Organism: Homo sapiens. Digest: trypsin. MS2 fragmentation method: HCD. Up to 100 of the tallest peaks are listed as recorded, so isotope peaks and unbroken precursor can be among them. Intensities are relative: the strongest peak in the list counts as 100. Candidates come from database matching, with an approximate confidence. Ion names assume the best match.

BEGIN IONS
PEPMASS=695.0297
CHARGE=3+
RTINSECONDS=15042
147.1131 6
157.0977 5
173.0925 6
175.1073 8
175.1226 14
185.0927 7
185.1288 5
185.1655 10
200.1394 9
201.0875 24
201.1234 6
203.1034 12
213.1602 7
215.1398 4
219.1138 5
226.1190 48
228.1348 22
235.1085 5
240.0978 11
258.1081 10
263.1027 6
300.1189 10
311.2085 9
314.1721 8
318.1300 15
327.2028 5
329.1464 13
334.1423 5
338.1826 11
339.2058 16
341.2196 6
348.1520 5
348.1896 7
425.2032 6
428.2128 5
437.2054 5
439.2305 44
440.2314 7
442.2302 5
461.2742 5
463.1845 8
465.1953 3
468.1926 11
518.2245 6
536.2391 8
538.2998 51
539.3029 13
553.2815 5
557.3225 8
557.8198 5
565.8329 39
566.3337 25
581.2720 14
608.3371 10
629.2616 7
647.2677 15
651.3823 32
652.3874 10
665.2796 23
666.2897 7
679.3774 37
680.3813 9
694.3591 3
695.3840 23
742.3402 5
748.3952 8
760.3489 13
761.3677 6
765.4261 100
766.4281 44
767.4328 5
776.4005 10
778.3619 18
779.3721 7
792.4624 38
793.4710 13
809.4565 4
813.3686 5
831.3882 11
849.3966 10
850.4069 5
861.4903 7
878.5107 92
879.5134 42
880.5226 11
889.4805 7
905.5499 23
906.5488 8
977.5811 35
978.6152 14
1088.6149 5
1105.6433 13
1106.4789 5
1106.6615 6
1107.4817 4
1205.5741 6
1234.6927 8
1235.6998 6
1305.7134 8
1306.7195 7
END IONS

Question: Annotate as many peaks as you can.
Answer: int AE-CO (173.0925), a2 (175.1073), y1 (175.1226), b2-H2O (185.0927), int IA (185.1288), int VI-CO (185.1655), int QV-CO (200.1394), int AE (201.0875), int VT (201.1234), b2 (203.1034), int VI (213.1602), int FA (219.1138), int QV (228.1348), int DF-CO (235.1085), int EQ-H2O (240.0978), int EQ (258.1081), int DF (263.1027), b3-H2O (300.1189), int AEI (314.1721), b3 (318.1300), int VIN (327.2028), int AEQ (329.1464), int DFA (334.1423), y2 (338.1826), int QVI (341.2196), int AEQV (428.2128), a4 (437.2054), y3 (439.2305), y3+i (440.2314), int IAEQ (442.2302), int DFAE (463.1845), b4 (465.1953), b5-H2O (518.2245), b5 (536.2391), y4 (538.2998), y4+i (539.3029), b6-H2O (647.2677), y5 (651.3823), y5+i (652.3874), b6 (665.2796), y6-NH3 (748.3952), b7-H2O (760.3489), y6 (765.4261), y6+i (766.4281), y6+2i (767.4328), b7 (778.3619), b7+i (779.3721), b8-H2O (831.3882), b8 (849.3966), b8+i (850.4069), y7-NH3 (861.4903), y7 (878.5107), y7+i (879.5134), y7+2i (880.5226), y8 (977.5811), y9-NH3 (1088.6149), y9 (1105.6433), b11 (1205.5741), y10 (1234.6927), y10+i (1235.6998), y11 (1305.7134), y11+i (1306.7195)

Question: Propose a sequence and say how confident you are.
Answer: TTDFAEIAEQVINLVTYR (99%)

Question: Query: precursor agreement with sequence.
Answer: Taking 695.0284 as the calculated m/z, the error equals +1.9 ppm.

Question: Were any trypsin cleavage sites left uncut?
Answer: Missed cleavages: none.

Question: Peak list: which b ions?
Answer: b2, b3, b4, b5, b6, b7, b8 and b11.